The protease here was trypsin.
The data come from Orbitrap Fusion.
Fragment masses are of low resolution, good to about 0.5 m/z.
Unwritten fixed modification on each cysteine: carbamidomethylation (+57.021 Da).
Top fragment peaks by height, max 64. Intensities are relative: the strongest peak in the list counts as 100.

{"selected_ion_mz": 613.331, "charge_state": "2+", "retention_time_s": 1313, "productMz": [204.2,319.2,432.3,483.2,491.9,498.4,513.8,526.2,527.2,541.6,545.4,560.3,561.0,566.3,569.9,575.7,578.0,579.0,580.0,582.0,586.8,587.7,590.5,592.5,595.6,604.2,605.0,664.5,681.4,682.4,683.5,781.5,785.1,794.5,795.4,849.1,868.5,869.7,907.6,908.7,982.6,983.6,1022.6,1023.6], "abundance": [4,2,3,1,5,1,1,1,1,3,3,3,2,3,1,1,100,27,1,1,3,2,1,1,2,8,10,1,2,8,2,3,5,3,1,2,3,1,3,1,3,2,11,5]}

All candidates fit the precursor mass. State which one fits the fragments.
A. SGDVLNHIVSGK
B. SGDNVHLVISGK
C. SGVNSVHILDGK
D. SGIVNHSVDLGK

It is C, SGVNSVHILDGK. Number of matched b and y ions: 5 for A, 4 for B, 15 for C and 7 for D.

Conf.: 0.99
Labelled peaks: 204.2 is y2; 319.2 is y3; 432.3 is y4; 491.9 is y9^2+; 541.6 is y10^2+; 545.4 is y5; 561.0 is y11-18^2+; 681.4 is b7; 682.4 is y6; 683.5 is y6 isotope; 781.5 is y7; 794.5 is b8; 795.4 is b8 isotope; 868.5 is y8; 869.7 is y8 isotope; 907.6 is b9; 908.7 is b9 isotope; 982.6 is y9; 983.6 is y9 isotope; 1022.6 is b10; 1023.6 is b10 isotope